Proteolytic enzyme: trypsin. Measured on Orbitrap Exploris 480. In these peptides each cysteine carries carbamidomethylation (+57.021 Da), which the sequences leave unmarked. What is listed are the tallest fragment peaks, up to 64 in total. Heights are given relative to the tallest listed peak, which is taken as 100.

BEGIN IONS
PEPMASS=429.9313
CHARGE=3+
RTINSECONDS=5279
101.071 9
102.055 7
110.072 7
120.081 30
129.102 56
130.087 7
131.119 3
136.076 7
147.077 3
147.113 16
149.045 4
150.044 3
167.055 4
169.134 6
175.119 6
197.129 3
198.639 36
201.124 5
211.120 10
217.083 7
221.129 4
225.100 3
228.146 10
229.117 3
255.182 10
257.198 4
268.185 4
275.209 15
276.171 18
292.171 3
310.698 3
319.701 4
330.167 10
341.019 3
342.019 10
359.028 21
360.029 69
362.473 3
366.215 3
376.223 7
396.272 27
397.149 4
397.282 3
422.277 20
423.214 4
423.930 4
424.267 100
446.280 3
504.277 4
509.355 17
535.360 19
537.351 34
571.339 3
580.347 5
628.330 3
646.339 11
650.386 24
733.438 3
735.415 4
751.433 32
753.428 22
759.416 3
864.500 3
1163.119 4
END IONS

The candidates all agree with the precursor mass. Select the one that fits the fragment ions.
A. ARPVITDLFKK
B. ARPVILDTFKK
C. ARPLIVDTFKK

Pick A, ARPVITDLFKK. A count of matched b and y ions gives 14 for A, 9 for B and 5 for C.

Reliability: 99%
What each peak is: 147.113: y1 | 275.209: y2 | 422.277: y3 | 535.360: y4 | 268.185: y4 2+ | 650.386: y5 | 751.433: y6 | 376.223: y6 2+ | 228.146: b2 | 424.267: b4 | 537.351: b5 | 319.701: b6 2+ | 753.428: b7 | 571.339: b10 2+ | 129.102: y1-H2O | 130.087: y1-NH3 | 257.198: y2-H2O | 211.120: b2-NH3 | 310.698: b6-H2O 2+ | 735.415: b7-H2O | 396.272: a4 | 509.355: a5 | 423.930: prec-H2O 3+ | 169.134: int. PV-CO | 197.129: int. PV | 201.124: int. DL-CO | 217.083: int. TD | 229.117: int. DL | 276.171: int. FK | 330.167: int. ITD | 120.081: immonium F